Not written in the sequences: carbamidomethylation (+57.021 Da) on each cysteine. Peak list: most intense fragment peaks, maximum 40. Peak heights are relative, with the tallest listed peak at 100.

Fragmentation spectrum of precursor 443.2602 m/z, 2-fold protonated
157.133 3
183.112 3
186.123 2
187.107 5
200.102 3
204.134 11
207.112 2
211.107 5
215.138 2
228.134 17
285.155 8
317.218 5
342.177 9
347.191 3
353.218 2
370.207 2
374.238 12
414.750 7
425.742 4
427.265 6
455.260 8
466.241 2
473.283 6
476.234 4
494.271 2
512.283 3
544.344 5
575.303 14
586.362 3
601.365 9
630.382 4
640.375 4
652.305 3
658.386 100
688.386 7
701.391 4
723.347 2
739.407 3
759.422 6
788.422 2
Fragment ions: 204.13 y2 +GK | 374.24 y4 +IG | 601.37 y6 +NI | 658.39 y7 +G | 228.13 b2 +LN | 285.16 b3 +G | 512.28 b5 +NI | 739.41 b8 +IGG | 186.12 y2-H2O | 187.11 y2-NH3 | 211.11 b2-NH3 | 494.27 b5-H2O
Candidates, best first:
1. LNGNIIGGK (confidence 98%)
Modified residues: none | Elemental formula: C38H68N12O12 | Precursor error: -2.4 ppm | Bonds covered: 5 of 8 | Observed mass: 884.506 Da | Specificity: one end was not made by the enzyme

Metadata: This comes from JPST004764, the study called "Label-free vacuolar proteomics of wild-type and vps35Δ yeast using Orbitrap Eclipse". Biological source: Saccharomyces cerevisiae. Recorded for this sample: strain: BY4741; material: isolated vacuoles; genotype: vps35 deletion; time: stationary phase. Peptides were generated by digestion with trypsin. Instrument: Orbitrap Eclipse, HCD.